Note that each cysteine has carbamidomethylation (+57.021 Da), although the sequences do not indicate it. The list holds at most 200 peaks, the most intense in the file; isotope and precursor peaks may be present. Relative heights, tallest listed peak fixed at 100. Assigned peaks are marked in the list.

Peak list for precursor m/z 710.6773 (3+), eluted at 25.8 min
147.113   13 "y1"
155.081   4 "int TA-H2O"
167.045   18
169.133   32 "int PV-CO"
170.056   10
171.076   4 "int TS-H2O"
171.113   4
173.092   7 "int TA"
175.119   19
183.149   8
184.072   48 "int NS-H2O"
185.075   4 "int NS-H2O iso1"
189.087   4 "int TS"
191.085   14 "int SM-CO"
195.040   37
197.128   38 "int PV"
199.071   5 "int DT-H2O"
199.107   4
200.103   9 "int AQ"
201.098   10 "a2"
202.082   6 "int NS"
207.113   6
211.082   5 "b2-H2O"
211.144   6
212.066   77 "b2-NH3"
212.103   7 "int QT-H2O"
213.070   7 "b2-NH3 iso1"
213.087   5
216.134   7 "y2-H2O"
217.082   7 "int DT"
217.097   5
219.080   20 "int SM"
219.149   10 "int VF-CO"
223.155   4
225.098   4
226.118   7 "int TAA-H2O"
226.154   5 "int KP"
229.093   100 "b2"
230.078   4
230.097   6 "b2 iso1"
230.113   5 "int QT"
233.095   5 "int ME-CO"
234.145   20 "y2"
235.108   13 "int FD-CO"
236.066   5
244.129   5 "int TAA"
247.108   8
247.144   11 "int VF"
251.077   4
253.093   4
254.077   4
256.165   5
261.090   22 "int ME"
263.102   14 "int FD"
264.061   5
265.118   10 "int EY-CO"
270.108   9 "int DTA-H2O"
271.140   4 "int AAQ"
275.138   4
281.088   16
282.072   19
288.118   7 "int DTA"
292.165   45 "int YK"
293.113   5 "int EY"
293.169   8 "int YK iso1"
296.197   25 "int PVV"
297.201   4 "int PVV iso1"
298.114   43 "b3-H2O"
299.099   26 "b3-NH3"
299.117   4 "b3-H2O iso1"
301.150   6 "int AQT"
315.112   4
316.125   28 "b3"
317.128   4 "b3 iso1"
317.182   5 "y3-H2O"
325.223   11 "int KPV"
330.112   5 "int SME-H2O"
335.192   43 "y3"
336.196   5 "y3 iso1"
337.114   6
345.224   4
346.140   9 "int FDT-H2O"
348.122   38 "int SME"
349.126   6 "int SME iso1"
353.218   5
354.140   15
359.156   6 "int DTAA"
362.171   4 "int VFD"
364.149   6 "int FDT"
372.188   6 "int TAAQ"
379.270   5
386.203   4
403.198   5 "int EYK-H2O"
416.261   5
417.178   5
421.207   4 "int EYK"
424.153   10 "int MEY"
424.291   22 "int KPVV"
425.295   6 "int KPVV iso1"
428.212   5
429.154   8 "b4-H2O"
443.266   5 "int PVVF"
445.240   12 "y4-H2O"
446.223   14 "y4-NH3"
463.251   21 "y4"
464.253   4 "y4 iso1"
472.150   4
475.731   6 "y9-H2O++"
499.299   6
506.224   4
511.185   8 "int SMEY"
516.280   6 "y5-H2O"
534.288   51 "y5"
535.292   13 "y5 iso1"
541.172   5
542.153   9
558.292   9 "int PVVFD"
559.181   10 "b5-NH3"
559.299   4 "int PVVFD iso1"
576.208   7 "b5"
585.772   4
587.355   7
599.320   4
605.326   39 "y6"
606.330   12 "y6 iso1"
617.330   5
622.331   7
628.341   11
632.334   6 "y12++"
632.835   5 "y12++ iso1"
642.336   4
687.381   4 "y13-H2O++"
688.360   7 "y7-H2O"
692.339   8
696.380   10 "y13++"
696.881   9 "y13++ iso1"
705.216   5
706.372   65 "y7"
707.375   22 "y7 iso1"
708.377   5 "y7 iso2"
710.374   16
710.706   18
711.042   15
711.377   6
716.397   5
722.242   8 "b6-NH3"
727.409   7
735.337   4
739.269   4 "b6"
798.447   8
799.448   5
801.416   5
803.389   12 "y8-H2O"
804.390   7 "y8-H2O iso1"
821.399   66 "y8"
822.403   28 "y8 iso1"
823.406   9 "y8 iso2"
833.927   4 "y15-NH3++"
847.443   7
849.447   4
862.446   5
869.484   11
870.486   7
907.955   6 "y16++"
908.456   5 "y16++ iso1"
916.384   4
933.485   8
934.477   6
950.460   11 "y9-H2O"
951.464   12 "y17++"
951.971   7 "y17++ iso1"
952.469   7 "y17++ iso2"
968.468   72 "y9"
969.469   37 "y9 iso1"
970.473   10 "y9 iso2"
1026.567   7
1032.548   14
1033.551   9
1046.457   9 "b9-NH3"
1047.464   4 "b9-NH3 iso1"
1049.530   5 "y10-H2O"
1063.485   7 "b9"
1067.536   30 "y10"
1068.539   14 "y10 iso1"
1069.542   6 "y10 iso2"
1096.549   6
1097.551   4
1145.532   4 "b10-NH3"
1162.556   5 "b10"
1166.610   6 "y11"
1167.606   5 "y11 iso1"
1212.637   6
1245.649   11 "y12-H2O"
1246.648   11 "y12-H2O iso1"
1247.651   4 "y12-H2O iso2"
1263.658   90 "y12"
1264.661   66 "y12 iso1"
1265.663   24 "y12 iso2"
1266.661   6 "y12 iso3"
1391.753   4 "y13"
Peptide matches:
1) NNSMEYKPVVFDTAAQTSK (0.99)
Elemental formula: C92H144N24O32S
Precursor mass error: +0.1 ppm
Backbone bonds with an ion: 16 of 18
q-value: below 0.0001
Neutral mass: 2129.010 Da
Order taken from the database: M4-E5

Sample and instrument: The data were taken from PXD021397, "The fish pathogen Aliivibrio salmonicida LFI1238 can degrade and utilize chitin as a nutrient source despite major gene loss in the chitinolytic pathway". This one is from Aliivibrio salmonicida LFI1238. Experimental condition: strain: LFI1238; medium: minimal medium with 1% beta-chitin as sole carbon source; time: mid-exponential phase. Digestion of the proteins employed trypsin. The instrument in this experiment was Q Exactive; ions were fragmented by HCD.